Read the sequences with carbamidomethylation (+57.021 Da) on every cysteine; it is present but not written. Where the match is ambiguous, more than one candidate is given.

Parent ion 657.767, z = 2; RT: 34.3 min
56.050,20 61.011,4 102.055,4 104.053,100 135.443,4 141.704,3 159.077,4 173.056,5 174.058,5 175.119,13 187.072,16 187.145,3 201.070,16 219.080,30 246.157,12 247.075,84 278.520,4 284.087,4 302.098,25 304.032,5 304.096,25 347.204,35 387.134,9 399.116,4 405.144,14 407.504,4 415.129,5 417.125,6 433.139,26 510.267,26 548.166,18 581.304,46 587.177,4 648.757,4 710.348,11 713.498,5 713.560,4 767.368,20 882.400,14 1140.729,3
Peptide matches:
1. MDGEDGEAYTAR 99%
Mods: none | Backbone bonds with an ion: 10 of 11 | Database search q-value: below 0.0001 | Protein match: Chlorophyll synthesis pathway protein BchC (CNAG_00115, J9VFX5) | Location: 233-244 | Neutral mass: 1313.519 Da | Order taken from the database: M1-D2
Matched peaks: 102.06 is imm E, 104.05 is imm M, 159.08 is internal GE-CO, 173.06 is internal DG, 175.12 is y1, 187.07 is internal GE, 219.08 is a2, 246.16 is y2, 247.08 is b2, 284.09 is internal DGE-H2O, 302.10 is internal DGE, 304.10 is b3, 347.20 is y3, 405.14 is a4, 415.13 is b4-H2O, 417.13 is internal DGED, 433.14 is b4, 510.27 is y4, 548.17 is b5, 581.30 is y5, 587.18 is b6-H2O, 648.76 is precursor-H2O²⁺, 710.35 is y6, 767.37 is y7, 882.40 is y8

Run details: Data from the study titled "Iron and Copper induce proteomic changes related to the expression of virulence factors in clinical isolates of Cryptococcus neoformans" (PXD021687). The biological material was derived from Cryptococcus neoformans VNI. Conditions of this sample: strain: clinical isolate 2807 (VNI); material: cytoplasmic protein extract of yeast cells; medium: minimal medium. Proteins were cut into peptides with trypsin. Run on Q Exactive HF.